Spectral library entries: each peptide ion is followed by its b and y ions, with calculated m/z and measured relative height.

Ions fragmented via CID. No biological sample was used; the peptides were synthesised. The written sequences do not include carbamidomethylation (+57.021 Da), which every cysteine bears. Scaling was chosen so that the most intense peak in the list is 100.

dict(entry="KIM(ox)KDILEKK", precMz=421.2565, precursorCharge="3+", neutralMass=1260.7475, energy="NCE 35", Mz=[147.113, 259.162, 275.208, 315.713, 316.675, 373.217, 389.222, 404.250, 429.760, 437.274, 494.281, 510.792, 517.334, 558.328, 567.334, 630.419, 632.344, 745.445, 987.554], I=[16, 10, 35, 71, 32, 52, 19, 52, 10, 3, 39, 23, 71, 61, 100, 16, 19, 10, 10], assignment=["y1", "b4 2+", "y2", "y5 2+", "b5 2+", "b6 2+", "b3", "y3", "b7 2+", "y7 2+", "b8 2+", "y8 2+", "y4", "b9 2+", "y9 2+", "y5", "b5", "y6", "b8"])

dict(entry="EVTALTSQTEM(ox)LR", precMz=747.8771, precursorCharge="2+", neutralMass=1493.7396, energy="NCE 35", Mz=[229.118, 288.203, 397.197, 401.203, 435.238, 514.287, 547.779, 564.281, 583.298, 615.335, 633.822, 665.329, 683.356, 702.367, 793.387, 830.425, 880.419, 931.473, 981.467, 1060.516, 1094.551, 1165.588, 1207.551, 1266.636, 1320.635], I=[1, 20, 4, 8, 19, 25, 3, 28, 3, 24, 39, 48, 4, 10, 28, 18, 71, 15, 100, 8, 25, 9, 11, 4, 15], assignment=["b2", "y2", "y6 2+", "b4", "y3", "b5", "y9 2+", "y4", "y10 2+", "b6", "y11 2+", "y5", "y12 2+", "b7", "y6", "b8", "y7", "b9", "y8", "b10", "y9", "y10", "b11", "y11", "b12"])

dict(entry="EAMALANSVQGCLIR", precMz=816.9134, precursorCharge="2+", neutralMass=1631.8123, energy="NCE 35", Mz=[288.203, 332.127, 401.287, 403.165, 423.237, 516.249, 523.774, 559.293, 561.318, 587.286, 615.835, 618.339, 651.353, 701.329, 716.874, 746.398, 752.392, 788.361, 845.466, 887.429, 932.498, 1015.488, 1046.541, 1072.509, 1117.578, 1230.662, 1232.540, 1301.699, 1345.624, 1432.740, 1458.708], I=[14, 4, 24, 9, 4, 19, 3, 6, 24, 28, 6, 100, 15, 12, 22, 86, 9, 15, 33, 23, 46, 40, 77, 12, 82, 21, 17, 8, 15, 3, 31], assignment=["y2", "b3", "y3", "b4", "y7 2+", "b5", "y9 2+", "y10 2+", "y4", "b6", "y11 2+", "y5", "y12 2+", "b7", "y13 2+", "y6", "y14 2+", "b8", "y7", "b9", "y8", "b10", "y9", "b11", "y10", "y11", "b12", "y12", "b13", "y13", "b14"])

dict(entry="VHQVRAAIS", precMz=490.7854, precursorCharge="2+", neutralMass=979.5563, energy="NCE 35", Mz=[219.134, 237.135, 365.193, 381.722, 438.264, 441.251, 464.262, 517.309, 616.378, 620.363, 744.436, 762.437, 875.521], I=[3, 29, 8, 24, 100, 29, 3, 5, 10, 2, 44, 9, 2], assignment=["y2", "b2", "b3", "b7 2+", "b8 2+", "y8 2+", "b4", "y5", "y6", "b5", "y7", "b7", "b8"])